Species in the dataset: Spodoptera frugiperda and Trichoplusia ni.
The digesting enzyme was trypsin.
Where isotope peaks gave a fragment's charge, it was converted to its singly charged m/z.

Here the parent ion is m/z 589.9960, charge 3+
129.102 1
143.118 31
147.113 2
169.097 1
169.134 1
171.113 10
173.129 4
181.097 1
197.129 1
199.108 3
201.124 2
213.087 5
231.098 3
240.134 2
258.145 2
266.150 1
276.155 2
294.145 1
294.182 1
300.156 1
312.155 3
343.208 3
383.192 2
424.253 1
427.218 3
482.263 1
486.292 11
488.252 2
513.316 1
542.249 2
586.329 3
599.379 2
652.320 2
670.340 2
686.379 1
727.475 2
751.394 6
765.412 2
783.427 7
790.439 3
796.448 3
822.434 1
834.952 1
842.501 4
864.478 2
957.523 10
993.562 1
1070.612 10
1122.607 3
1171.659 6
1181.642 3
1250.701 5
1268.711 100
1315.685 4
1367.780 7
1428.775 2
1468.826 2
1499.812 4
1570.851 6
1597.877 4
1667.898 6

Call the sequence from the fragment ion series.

The 3+ precursor at m/z 589.9960 corresponds to a neutral mass of 1766.966 Da.

Reading from the C-terminal end, the y series starts at water plus a proton (19.018):
y1 147.113: +128.095 = K
y2 276.155: +129.042 = E
y4 486.292: +210.137 = a gap that may be L/I + P (this step gives no order)
y5 599.379: +113.087 = L/I
y6 727.475: +128.096 = K
y7 842.501: +115.026 = D
y8 957.523: +115.022 = D
y9 1070.612: +113.089 = L/I
y10 1171.659: +101.047 = T
y11 1268.711: +97.052 = P
y12 1367.780: +99.069 = V
y13 1468.826: +101.046 = T
y14 1597.877: +129.051 = E
Step from the final y ion to the whole peptide (MH+): 170.10 = a gap that may be A + V, or G + L/I (this step gives no order)

b ladder as read from the N-terminus, with a proton (1.007) as the base:
b2 171.113: +170.106 = a gap that may be A + V, or G + L/I (this step gives no order)
b3 300.156: +129.043 = E

Putting the steps together: {170.106}ETVPTLDDKL{210.137}EK. This is not a full sequence. L stands for leucine or isoleucine, which have the same mass.

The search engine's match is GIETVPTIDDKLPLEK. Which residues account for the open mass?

GI weighs 170.106, for the gap of 170.106.
PL weighs 210.137, for the gap of 210.137.
Whole peptide: calculated 1766.967 Da, measured 1766.966.

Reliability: confident, 99%
Explained peaks: 129.102 y1-18; 143.118 a2; 147.113 y1; 169.134 int VP-28; 171.113 b2; 173.129 int TV-28; 181.097 int PT-18; 197.129 int VP; 199.108 int PT; 201.124 int TV; 213.087 int ET-18; 231.098 int ET; 258.145 y2-18; 276.155 y2; 300.156 b3; 383.192 b4-18; 427.218 int ETVP; 482.263 b5-18; 486.292 y4; 542.249 int PTIDD; 586.329 y10^2+; 599.379 y5; 670.340 int PTIDDK; 727.475 y6; 790.439 y14-18^2+; 842.501 y7; 957.523 y8; 1070.612 y9; 1171.659 y10; 1250.701 y11-18; 1268.711 y11; 1367.780 y12; 1468.826 y13; 1597.877 y14